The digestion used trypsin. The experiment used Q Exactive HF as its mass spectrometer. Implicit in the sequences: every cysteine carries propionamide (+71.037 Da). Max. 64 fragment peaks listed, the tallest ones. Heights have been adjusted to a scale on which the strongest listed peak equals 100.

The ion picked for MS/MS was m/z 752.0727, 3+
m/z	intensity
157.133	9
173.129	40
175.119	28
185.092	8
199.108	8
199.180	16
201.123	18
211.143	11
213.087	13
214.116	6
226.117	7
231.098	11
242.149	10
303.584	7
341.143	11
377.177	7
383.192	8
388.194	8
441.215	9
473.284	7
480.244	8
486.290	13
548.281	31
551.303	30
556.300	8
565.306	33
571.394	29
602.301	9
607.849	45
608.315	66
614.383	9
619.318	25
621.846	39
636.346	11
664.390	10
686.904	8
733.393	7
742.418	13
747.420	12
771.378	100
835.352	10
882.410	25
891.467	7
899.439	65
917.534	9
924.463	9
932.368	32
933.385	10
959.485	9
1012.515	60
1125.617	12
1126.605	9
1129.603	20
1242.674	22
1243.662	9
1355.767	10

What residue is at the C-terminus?
R, that is, arginine.

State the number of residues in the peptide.
21 residues long.

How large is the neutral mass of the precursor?
A neutral mass of 2253.196 Da follows from (m/z − 1.00728) × 3.

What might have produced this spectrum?
(pyro)-QSVLHAKPDGLILQYGTAGFR [99%]

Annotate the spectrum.
175.119: y1; 551.303: y5; 608.315: y6; 771.378: y7; 899.439: y8; 1012.515: y9; 1125.617: y10; 548.281: b5; 619.318: b6; 747.420: b7; 959.485: b9; 480.244: b9^2+; 1129.603: b11; 565.306: b11^2+; 1242.674: b12; 621.846: b12^2+; 1355.767: b13; 742.418: b14^2+; 882.410: y8-NH3; 441.215: y8-H2O^2+; 602.301: b6-NH3; 556.300: b11-H2O^2+; 185.092: int. PD-CO; 213.087: int. PD; 242.149: int. LQ; 383.192: int. PDGL

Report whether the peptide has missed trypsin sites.
The peptide contains none.

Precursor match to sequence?
The calculated m/z is 752.0708, so the error is +2.5 ppm.